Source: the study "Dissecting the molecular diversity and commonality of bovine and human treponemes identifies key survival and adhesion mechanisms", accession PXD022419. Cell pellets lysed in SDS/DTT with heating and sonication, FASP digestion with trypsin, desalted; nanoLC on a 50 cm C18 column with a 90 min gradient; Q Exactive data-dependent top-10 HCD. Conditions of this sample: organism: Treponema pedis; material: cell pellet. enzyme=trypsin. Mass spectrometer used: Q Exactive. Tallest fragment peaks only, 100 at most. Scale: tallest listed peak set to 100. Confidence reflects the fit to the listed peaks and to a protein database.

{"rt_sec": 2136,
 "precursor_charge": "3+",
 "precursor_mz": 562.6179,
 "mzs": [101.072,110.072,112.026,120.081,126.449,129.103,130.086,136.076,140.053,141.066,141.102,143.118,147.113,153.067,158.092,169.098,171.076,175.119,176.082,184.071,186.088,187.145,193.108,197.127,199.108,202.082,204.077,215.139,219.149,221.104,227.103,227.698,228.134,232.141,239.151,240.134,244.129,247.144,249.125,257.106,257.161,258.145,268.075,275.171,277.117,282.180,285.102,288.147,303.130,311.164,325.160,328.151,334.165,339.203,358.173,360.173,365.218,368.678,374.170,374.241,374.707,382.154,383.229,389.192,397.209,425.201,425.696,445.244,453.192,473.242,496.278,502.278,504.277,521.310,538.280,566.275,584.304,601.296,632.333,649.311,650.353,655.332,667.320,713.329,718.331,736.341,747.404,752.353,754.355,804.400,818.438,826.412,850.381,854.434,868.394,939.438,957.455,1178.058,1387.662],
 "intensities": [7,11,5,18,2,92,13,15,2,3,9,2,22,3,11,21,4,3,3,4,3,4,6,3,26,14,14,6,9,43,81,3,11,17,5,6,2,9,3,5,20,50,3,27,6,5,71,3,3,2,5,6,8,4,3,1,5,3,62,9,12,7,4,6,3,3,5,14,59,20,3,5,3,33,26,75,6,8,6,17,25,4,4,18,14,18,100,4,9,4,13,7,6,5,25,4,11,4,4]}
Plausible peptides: {"M(+15.99)HPAITSNAPEFVQK": "very strong"}
PTMs: oxidation on M1
Formula: C74H116N20O23S
Calculated mass: 1684.8243 Da
Source protein: Pyruvate ferredoxin/flavodoxin oxidoreductase (TPE_0803, S6A867)
Precursor neutral mass: 1684.832 Da
Explained peaks: 101.07: immonium Q, 110.07: immonium H, 120.08: immonium F, 129.10: y1-H2O, 130.09: y1-NH3, 141.10: PA-CO internal, 147.11: y1, 158.09: NA-CO internal, 169.10: PA internal, 184.07: SN-H2O internal, 186.09: NA internal, 187.15: IT-CO internal, 197.13: IT-H2O internal, 202.08: SN internal, 215.14: IT internal, 219.15: FV-CO internal, 221.10: b2-CH4SO, 227.10: b4++, 228.13: VQ internal, 247.14: FV internal, 249.13: EF-CO internal, 257.11: a2, 257.16: y2-H2O, 258.15: y2-NH3, 275.17: y2, 277.12: EF internal, 282.18: PAI internal, 285.10: b2, 303.13: TSN internal, 325.16: b6-H2O++, 334.17: b6++, 368.68: b7-H2O++, 374.17: PEF internal, 374.24: y3, 382.15: b3, 383.23: PAIT internal, 389.19: b4-CH4SO, 425.70: b8-H2O++, 453.19: b4, 473.24: PEFV internal, 502.28: b5-CH4SO, 504.28: y4-NH3, 521.31: y4, 538.28: a5, 566.28: b5, 584.30: PAITSN internal, 601.30: PEFVQ internal, 632.33: y5-H2O, 649.31: b6-H2O, 650.35: y5, 667.32: b6, 736.34: b7-H2O, 747.40: y6, 754.36: b7, 804.40: b8-CH4SO, 818.44: y7, 850.38: b8-H2O, 868.39: b8, 939.44: b9